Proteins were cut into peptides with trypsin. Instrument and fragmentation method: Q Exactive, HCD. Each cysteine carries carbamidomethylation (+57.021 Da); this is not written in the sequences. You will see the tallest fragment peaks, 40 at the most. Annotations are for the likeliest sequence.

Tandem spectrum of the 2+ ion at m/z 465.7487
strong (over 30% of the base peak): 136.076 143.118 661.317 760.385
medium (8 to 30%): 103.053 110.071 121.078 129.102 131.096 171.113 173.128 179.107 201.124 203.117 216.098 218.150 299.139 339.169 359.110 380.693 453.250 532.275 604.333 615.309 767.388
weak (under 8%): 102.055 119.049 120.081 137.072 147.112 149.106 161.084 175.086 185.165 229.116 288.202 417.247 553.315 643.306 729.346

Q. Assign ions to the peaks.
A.
102.055	Imm-E
129.102	y1-H2O
143.118	a2
147.112	y1
171.113	b2
201.124	y2-NH3
218.150	y2
380.693	y7++
417.247	y4
532.275	y5
643.306	y6-H2O
661.317	y6
760.385	y7

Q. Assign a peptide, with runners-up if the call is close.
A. GLVEDAQAK
Assignment confidence: 99%

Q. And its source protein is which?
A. NADP-dependent glyceraldehyde-3-phosphate dehydrogenase (ALDH11A5, Q6RCS1), residues 350 to 358; number of other genes with the same peptide: 1.

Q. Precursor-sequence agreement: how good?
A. Error +1.1 ppm vs. calculated m/z 465.7482.

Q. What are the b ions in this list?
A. b2.